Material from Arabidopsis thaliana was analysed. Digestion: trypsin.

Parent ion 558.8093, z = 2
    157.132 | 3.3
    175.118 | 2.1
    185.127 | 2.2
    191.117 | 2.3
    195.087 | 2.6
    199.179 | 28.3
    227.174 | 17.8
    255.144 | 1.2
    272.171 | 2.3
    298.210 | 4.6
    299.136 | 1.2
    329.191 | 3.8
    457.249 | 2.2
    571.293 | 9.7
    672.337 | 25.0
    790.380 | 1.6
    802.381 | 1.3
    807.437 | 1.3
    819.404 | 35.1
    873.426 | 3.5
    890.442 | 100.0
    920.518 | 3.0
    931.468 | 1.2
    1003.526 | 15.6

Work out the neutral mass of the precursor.
1115.604 Da, obtained as 2 × (m/z − 1.00728).

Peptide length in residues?
10 residues in total.

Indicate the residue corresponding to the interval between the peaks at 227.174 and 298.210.
The residue matching the gap of 71.036 is alanine (A), residue mass 71.037.

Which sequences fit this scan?
ILAFTNQGPR
How sure: very strong

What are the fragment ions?
internal-LA-CO 157.132
y1 175.118
internal-LA 185.127
a2 199.179
b2 227.174
y2-NH3 255.144
y2 272.171
b3 298.210
y3 329.191
y4 457.249
y5 571.293
y6 672.337
y7-NH3 802.381
y7 819.404
y8 890.442
y9 1003.526

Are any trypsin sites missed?
No site was missed.

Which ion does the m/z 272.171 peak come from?
The signal at m/z 272.171 is annotated y2: the last 2 residues (PR), charge 1+.